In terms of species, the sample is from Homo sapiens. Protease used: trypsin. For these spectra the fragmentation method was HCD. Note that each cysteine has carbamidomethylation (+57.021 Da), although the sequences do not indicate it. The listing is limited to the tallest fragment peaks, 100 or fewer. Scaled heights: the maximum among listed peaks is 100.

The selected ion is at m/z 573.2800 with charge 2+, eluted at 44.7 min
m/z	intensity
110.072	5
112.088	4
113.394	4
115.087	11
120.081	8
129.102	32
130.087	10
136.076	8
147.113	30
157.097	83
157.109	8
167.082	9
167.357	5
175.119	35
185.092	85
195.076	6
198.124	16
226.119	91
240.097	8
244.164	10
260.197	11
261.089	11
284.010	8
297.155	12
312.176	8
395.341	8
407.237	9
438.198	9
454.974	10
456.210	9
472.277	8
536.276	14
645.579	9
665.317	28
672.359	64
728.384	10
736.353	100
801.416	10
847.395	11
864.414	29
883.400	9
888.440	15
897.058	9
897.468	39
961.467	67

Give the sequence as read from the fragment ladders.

The precursor ion (m/z 573.2800, charge 2+) has a neutral mass of 1144.545 Da.

From the C-terminus, the y series, with water plus one proton (19.018) as its origin:
y1 147.113: +128.095 = K
y2 260.197: +113.084 = L/I
y3 407.237: +147.040 = M(+15.99)
y4 536.276: +129.039 = E
y5 665.317: +129.041 = E
y6 736.353: +71.036 = A
y7 864.414: +128.061 = Q
y8 961.467: +97.053 = P
Difference between MH+ and the last y ion: 184.09 = a gap that fits P + S (order open)

What the steps support is {184.09}PQAEEM[+15.9949]LK; they leave the rest open. L is written for L/I.

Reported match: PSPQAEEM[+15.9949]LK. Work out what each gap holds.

184.09 Da is PS, whose residues add up to 184.085.
Its calculated mass is 1144.543 Da, and the precursor gives 1144.545.

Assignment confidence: 0.99
Fragment matches: 129.102 (y1-H2O) | 130.087 (y1-NH3) | 147.113 (y1) | 157.097 (a2) | 167.082 (b2-H2O) | 185.092 (b2) | 198.124 (int(PQ-CO)) | 226.119 (int(PQ)) | 260.197 (y2) | 297.155 (int(PQA)) | 407.237 (y3) | 472.277 (y4-CH4SO) | 536.276 (y4) | 665.317 (y5) | 672.359 (y6-CH4SO) | 736.353 (y6) | 847.395 (y7-NH3) | 864.414 (y7) | 897.468 (y8-CH4SO) | 961.467 (y8)